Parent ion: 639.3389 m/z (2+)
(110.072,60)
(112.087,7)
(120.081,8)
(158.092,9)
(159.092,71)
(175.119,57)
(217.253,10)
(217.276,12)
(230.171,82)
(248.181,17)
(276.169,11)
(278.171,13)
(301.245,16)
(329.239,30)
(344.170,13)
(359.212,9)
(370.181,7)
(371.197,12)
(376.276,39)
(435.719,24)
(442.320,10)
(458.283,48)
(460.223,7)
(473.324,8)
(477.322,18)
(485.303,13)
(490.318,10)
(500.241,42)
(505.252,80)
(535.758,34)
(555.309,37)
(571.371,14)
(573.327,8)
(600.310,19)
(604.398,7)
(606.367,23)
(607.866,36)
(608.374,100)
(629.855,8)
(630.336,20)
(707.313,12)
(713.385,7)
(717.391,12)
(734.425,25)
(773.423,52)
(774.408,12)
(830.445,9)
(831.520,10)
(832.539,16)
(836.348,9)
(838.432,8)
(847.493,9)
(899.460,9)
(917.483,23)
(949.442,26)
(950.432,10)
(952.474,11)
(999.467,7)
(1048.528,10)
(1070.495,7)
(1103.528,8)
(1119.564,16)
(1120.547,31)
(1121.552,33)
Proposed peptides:
* [TMT6plex]-VLESN[Deamidated]GSWR: 99%
Mods: a TMT 6/10/11-plex tag on the N-terminus and deamidation on N5; Precursor mass error: +1.4 ppm; Matched intensity: 39%; Bonds covered: 7 of 8; Taxon: Rattus norvegicus
Peak assignments:
* 112.087 = imm(R-NH3)
* 158.092 = y1-NH3
* 159.092 = imm(W)
* 175.119 = y1
* 230.171 = whole tag
* 301.245 = a1
* 329.239 = b1
* 344.170 = y2-NH3
* 442.320 = b2
* 505.252 = y4
* 571.371 = b3
* 630.336 = p-H2O++
* 707.313 = y6
* 773.423 = b5
* 830.445 = b6
* 836.348 = y7
* 899.460 = b7-H2O
* 917.483 = b7
* 949.442 = y8

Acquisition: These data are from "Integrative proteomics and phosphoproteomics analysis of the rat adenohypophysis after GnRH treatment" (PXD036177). Material from Rattus norvegicus was analysed. The peptides result from digestion with trypsin. Spectra were acquired by HCD fragmentation; the instrument was Q Exactive HF.